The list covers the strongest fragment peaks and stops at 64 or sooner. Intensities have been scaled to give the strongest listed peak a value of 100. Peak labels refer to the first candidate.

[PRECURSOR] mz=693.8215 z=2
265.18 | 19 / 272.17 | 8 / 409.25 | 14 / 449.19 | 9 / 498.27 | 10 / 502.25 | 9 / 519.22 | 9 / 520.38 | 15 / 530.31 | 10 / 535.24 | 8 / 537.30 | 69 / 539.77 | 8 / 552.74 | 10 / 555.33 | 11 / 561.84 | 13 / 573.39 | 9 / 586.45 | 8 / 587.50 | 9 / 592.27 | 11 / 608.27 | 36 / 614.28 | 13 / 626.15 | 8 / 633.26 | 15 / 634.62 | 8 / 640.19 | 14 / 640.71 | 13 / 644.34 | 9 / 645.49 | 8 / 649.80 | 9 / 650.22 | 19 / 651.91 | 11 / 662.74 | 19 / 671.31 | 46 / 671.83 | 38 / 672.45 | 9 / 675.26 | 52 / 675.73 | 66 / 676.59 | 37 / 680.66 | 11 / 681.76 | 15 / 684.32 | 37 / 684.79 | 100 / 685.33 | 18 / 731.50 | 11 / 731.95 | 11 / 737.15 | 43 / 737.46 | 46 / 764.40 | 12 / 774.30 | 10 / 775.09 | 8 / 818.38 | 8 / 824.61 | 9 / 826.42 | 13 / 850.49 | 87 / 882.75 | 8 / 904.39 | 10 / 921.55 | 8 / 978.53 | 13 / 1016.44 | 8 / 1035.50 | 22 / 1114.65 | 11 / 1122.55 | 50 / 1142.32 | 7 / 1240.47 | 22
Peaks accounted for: y3 at 409.25, y5 at 608.27, y6 at 737.46, y7 at 850.49, y8 at 921.55, y9 at 1035.50, y10 at 1122.55, y10^2 at 561.84, b2 at 265.18, b6 at 650.22, b9 at 978.53, b11 at 1240.47, b4-NH3 at 449.19, b5-H2O at 519.22, b6-NH3 at 633.26, y4 or b5 at 537.30, p-H2O^2 at 684.79
Proposed peptide: YTSNAIEAQMMK
Estimated confidence: confident, 99%
Not ruled out: none found
PTMs: none; Molecular formula: C58H95N15O20S2; Theoretical neutral mass: 1385.6319 Da; Error: -2.5 ppm; Bond coverage: 8 of 11; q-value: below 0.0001; Residues whose order the peaks leave open: Y1-T2, A8-Q9

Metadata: The sample originates from Prymnesium parvum. Peptides were generated by digestion with trypsin. Instrument: Orbitrap Fusion; fragmentation: CID. Fragment masses are of low resolution, good to about 0.5 m/z.